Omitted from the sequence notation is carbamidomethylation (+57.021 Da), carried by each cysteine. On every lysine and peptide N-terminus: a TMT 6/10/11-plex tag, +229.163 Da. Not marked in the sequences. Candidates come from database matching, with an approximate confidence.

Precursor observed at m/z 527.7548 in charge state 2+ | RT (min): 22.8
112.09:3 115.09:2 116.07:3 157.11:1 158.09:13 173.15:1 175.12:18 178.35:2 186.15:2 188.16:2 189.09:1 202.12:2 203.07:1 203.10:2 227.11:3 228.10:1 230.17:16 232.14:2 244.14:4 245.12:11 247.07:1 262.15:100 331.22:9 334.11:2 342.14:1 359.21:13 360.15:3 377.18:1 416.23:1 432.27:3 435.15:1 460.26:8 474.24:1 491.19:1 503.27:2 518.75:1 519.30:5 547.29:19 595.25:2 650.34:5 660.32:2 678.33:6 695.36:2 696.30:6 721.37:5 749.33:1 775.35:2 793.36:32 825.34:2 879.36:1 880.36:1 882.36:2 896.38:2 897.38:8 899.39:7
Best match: ETSMDSR, very high, 99%
Modified residues: only the fixed ones
Theoretical neutral mass: 1053.4964 Da
Precursor mass error: -1.2 ppm
Share of listed intensity explained: 83%
Bond coverage: 6 of 6
Residues the ladder does not order: none
Fragment assignments: 112.09 is R-NH3 immonium | 157.11 is y1-H2O | 158.09 is y1-NH3 | 175.12 is y1 | 189.09 is int TS | 203.07 is int DS | 230.17 is cleaved tag | 244.14 is y2-H2O | 245.12 is y2-NH3 | 247.07 is int MD | 262.15 is y2 | 331.22 is a1 | 334.11 is int SMD | 359.21 is b1 | 360.15 is y3-NH3 | 377.18 is y3 | 432.27 is a2 | 435.15 is int TSMD | 460.26 is b2 | 491.19 is y4-NH3 | 518.75 is parent-H2O++ | 519.30 is a3 | 547.29 is b3 | 595.25 is y5 | 650.34 is a4 | 660.32 is b4-H2O | 678.33 is b4 | 696.30 is y6 | 775.35 is b5-H2O | 793.36 is b5

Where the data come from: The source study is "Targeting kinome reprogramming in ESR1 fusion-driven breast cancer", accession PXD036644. Organisms in this study: Homo sapiens and Mus musculus. Conditions of this sample: material: patient-derived xenograft tumor; clinical group: ER-positive breast cancer; fraction: 05. Protease: trypsin. Instrument used: LTQ Orbitrap. Fragmentation used: HCD.